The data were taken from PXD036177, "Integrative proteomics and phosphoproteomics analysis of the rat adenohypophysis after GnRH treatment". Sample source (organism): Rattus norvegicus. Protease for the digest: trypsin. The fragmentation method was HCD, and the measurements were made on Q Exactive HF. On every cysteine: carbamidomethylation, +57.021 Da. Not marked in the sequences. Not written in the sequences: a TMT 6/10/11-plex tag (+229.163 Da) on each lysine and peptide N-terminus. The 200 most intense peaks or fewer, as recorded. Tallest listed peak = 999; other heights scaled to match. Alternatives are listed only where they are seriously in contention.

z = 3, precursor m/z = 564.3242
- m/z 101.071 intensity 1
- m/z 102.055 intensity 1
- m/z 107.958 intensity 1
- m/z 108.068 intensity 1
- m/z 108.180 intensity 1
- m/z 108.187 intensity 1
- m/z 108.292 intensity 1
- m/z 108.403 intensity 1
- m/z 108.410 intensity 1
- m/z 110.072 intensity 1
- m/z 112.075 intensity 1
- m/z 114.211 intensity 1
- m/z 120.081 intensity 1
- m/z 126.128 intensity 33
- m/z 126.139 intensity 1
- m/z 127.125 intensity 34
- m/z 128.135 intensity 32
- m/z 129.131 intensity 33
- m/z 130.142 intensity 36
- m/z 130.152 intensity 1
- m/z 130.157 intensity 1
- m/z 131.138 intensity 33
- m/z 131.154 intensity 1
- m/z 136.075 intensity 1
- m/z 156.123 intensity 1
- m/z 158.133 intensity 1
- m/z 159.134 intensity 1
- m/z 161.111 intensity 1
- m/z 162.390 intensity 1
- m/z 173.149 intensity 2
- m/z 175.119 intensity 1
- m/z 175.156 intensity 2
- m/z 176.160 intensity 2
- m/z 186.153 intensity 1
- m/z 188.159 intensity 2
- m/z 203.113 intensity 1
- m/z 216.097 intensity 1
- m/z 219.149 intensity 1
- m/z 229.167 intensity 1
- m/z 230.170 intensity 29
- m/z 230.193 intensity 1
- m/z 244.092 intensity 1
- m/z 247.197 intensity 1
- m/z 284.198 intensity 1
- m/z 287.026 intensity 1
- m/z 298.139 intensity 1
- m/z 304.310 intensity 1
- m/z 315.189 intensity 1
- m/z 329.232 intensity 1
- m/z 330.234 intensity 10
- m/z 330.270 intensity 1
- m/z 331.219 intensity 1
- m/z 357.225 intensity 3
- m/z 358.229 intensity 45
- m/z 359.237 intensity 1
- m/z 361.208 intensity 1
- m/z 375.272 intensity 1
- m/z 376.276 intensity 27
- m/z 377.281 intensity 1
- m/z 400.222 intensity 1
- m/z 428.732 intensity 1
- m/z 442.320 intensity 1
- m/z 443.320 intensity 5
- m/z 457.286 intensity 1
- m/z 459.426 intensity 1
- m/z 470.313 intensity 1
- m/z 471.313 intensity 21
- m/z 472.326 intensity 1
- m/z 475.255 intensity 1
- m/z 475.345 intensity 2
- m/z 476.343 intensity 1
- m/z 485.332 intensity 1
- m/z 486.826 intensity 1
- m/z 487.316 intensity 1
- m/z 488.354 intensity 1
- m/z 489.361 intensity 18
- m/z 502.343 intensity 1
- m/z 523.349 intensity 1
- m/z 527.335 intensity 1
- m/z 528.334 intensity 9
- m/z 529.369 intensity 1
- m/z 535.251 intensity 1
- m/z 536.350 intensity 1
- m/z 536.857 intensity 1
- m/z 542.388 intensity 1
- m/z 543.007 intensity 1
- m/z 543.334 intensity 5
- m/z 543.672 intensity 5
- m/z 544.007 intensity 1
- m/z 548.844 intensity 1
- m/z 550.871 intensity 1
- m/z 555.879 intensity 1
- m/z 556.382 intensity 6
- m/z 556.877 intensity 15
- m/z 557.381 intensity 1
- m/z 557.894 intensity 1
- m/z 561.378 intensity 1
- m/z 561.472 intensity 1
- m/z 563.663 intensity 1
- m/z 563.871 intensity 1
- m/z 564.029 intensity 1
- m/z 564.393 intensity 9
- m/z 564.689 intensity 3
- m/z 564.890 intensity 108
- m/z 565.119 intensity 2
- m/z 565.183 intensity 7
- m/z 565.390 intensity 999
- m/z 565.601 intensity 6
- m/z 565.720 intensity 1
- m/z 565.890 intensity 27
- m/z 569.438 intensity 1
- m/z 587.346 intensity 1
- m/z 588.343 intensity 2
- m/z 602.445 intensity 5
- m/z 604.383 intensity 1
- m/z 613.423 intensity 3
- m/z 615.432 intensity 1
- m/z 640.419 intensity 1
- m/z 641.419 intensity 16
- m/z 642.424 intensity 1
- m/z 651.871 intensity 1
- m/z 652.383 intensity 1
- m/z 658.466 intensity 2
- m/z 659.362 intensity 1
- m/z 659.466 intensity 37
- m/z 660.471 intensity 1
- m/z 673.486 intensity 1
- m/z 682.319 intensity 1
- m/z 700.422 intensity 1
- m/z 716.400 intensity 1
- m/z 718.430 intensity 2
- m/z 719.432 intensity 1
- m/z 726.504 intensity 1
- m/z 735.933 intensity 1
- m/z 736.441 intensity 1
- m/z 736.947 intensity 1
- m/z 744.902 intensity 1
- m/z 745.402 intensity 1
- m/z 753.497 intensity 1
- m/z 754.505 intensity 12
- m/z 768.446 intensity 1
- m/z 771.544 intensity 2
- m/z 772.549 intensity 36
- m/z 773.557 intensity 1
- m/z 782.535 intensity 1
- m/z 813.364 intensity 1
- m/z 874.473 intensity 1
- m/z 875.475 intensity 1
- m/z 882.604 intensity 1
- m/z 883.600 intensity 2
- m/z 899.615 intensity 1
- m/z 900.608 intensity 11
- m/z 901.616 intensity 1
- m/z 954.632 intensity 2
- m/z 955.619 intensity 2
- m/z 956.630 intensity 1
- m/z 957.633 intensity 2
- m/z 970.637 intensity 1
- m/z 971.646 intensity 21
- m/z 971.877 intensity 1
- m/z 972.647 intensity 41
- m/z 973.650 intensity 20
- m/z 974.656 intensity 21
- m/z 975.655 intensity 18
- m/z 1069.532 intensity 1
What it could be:
#1 MNLQTGVNEVK, 0.90
Mods: only the fixed ones | Chemical formula: C67[13C]8H129N17[15N]2O22S | Calculated monoisotopic mass: 1689.9489 Da | Mass error: +1.1 ppm | Explained intensity: 14% | Cleavages seen: 9 of 10 | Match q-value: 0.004 | Source protein: Nucleotide exchange factor SIL1 (Sil1, Q6P6S4) | Residues: 93-103 | Neutral mass: 1689.951 Da | Stretches of unproven order: T5-G6
Ion assignments:
376.276,y1+
475.345,y2+
604.383,y3+
718.430,y4+
361.208,b1+
475.255,b2+
588.343,b3+
716.400,b4+
874.473,b6+
700.422,y4-H2O+
101.071,imm. Q
102.055,imm. E
230.170,whole tag
126.128,tag reporter
127.125,tag reporter
128.135,tag reporter
129.131,tag reporter
130.142,tag reporter
131.138,tag reporter
377.281,y1+ 13C
719.432,y4+ 13C
875.475,b6+ 13C